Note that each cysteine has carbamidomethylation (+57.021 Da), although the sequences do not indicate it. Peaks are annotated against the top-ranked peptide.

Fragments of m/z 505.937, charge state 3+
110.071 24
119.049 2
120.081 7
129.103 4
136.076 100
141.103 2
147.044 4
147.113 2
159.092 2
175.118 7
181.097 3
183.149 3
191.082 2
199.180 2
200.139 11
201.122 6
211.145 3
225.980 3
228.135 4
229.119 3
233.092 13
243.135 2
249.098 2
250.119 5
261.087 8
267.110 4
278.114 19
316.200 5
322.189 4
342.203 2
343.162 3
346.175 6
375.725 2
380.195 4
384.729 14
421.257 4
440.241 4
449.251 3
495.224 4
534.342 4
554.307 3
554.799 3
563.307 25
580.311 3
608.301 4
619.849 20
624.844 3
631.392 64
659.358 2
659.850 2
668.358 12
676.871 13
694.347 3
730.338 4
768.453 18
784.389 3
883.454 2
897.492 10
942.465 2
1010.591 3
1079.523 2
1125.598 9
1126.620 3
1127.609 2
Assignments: 175.118 = y1 +R, 322.189 = y2 +F, 421.257 = y3 +V, 534.342 = y4 +L, 631.392 = y5 +P, 316.200 = y5^2, 768.453 = y6 +H, 384.729 = y6^2, 897.492 = y7 +E, 449.251 = y7^2, 1010.591 = y8 +L, 1125.598 = y9 +D, 563.307 = y9^2, 619.849 = y10^2 +I, 676.871 = y11^2 +N, 278.114 = b2 +YN, 440.241 = y7-18^2, 554.307 = y9-18^2, 554.799 = y9-17^2, 668.358 = y11-17^2, 261.087 = b2-17, 730.338 = b6-18, 250.119 = a2, 183.149 = internal PL-28, 200.139 = internal NI-28, 201.122 = internal ID-28, 211.145 = internal PL, 228.135 = internal NI, 229.119 = internal ID, 243.135 = internal LE, 249.098 = internal EH-18, 267.110 = internal EH, 342.203 = internal IDL, 343.162 = internal NID, 380.195 = internal LEH, 495.224 = internal DLEH, 110.071 = imm(H), 120.081 = imm(F), 136.076 = imm(Y)
Interpretation: YNIDLEHPLVFR (high)
Share of listed intensity explained: 85%; Neutral mass: 1514.789 Da

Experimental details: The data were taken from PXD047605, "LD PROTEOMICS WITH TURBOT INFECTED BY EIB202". Source species: Scophthalmus maximus. The sample: material: liver lipid droplets; time: 48 hours post-injection; treatment: PBS injection (control). For digestion, trypsin was used. Mass spectrometer: Q Exactive HF. Fragmentation method: HCD.